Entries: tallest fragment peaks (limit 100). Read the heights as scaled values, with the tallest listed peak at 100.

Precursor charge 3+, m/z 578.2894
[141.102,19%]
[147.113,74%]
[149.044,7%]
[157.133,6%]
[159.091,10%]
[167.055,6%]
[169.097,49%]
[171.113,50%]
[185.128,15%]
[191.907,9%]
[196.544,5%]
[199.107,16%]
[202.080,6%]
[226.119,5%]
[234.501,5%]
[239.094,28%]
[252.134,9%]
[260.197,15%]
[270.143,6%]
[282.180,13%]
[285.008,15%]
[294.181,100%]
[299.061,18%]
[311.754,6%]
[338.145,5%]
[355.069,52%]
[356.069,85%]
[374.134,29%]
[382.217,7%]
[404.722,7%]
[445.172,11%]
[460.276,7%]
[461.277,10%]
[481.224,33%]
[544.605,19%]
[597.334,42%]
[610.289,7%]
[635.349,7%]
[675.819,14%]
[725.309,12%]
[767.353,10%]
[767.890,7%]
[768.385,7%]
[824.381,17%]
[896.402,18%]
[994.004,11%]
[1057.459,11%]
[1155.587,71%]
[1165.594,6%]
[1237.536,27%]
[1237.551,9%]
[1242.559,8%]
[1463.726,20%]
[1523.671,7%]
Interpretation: TPALIFEHVN(deam)NSDFK
How sure: highly likely
Competing matches: TPALIFEHVNN(deam)SDFK, less likely
Same sequence; the site is what is uncertain.
Modified residues: deamidation on N10; Elemental formula: C79H117N19O25; Precursor mass error: -0.2 ppm; Matched intensity: 39%; Bonds covered: 11 of 14; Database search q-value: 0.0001; Measured neutral mass: 1731.846 Da
What each peak is (best match): y1 at 147.113, y2 at 294.181, y5 at 610.289, y6 at 725.309, y7 at 824.381, y8(2+) at 481.224, y10 at 1237.551, y11(2+) at 675.819, y12 at 1463.726, y13(2+) at 767.890, y14(3+) at 544.605, b2 at 199.107, b3 at 270.143, b3-H2O at 252.134, a2 at 171.113, PAL internal at 282.180, y13(2+) isotope at 768.385

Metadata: The sample material stems from Caenorhabditis elegans. The sample: material: whole worm lysate, RNA bait pulldown; time: gravid adult; medium: NGM plates with E. coli HB101. Cleavage enzyme: trypsin. Instrument = Q Exactive. Fragment m/z values are singly charged equivalents where a charge could be assigned, and as recorded otherwise.